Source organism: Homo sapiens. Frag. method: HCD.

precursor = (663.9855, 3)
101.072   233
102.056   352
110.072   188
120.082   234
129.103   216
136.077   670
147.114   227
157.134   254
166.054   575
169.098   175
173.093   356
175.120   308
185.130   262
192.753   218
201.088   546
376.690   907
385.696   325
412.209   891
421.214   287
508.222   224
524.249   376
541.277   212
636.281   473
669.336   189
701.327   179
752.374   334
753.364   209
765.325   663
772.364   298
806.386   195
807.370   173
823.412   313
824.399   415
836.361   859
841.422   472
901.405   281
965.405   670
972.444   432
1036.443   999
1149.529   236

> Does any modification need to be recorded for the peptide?
Yes, record oxidation on M18.

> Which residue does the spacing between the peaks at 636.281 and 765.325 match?
That is a gap of 129.044, so it matches glutamate (E) (residue mass 129.043).

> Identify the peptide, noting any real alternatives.
  QNANLQTAIAEAEQRGEM[Oxidation]	99%

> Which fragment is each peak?
101.072 = a(1), 102.056 = E immonium, 157.134 = int. AI-28, 166.054 = y(1), 173.093 = int. TA, 185.130 = int. AI, 201.088 = int. AE, 508.222 = y(4), 524.249 = b(5)-17, 541.277 = b(5), 636.281 = y(5), 669.336 = b(6), 701.327 = y(6)-64, 752.374 = b(7)-18, 753.364 = b(7)-17, 765.325 = y(6), 772.364 = y(7)-64, 823.412 = b(8)-18, 824.399 = b(8)-17, 836.361 = y(7), 841.422 = b(8), 901.405 = y(8)-64, 965.405 = y(8), 972.444 = y(9)-64, 1036.443 = y(9), 1149.529 = y(10)

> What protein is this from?
Keratin, type II cytoskeletal 2 oral (KRT76, Q01546), residues 421 to 438.

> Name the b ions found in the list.
b5, b6 and b8.

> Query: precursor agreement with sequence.
The calculated m/z comes out at 663.9813, for an error of +6.3 ppm.